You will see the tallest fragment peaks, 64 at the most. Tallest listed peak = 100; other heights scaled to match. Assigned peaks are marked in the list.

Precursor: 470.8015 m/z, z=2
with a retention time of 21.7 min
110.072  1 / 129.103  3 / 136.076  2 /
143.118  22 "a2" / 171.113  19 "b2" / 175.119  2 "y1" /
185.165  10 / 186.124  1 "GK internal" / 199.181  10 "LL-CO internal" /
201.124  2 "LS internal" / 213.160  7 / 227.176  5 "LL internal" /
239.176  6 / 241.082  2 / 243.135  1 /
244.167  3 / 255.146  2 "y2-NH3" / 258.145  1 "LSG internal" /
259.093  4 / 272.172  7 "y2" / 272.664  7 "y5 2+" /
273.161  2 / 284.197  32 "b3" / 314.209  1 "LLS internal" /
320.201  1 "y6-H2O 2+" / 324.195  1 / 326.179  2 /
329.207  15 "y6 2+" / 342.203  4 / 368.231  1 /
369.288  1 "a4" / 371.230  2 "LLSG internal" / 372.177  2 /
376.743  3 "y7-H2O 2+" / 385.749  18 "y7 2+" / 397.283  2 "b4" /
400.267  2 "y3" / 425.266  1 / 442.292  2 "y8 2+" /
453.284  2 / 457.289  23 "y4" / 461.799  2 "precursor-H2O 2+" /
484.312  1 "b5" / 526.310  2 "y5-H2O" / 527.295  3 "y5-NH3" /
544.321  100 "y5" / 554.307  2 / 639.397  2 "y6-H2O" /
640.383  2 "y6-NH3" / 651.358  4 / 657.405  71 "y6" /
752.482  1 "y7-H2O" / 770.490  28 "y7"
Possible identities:
* GLLLSGKPR [confident]
Molecular formula: C42H77N13O11; Calculated monoisotopic mass: 939.5866 Da; Precursor mass error: +2.0 ppm; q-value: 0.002; Protein: Large ribosomal subunit protein uL18 (rpl18, Q6LXD4); Location: 26-34; Species: Methanococcus maripaludis; Precursor neutral mass: 939.588 Da; Termini: one end was not made by the enzyme

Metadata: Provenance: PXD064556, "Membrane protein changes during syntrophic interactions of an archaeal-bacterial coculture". The study covers Nitratidesulfovibrio vulgaris str. Hildenborough and Methanococcus maripaludis S2. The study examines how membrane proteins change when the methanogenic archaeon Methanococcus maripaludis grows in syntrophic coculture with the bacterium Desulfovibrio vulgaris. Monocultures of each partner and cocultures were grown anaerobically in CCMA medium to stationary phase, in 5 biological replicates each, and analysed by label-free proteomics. Experimental condition: treatment: monoculture; material: whole cells; medium: CCMA medium, anaerobic, 37 °C; time: stationary phase. Proteins were subjected to digestion with trypsin. These are HCD spectra acquired on Orbitrap Exploris 480.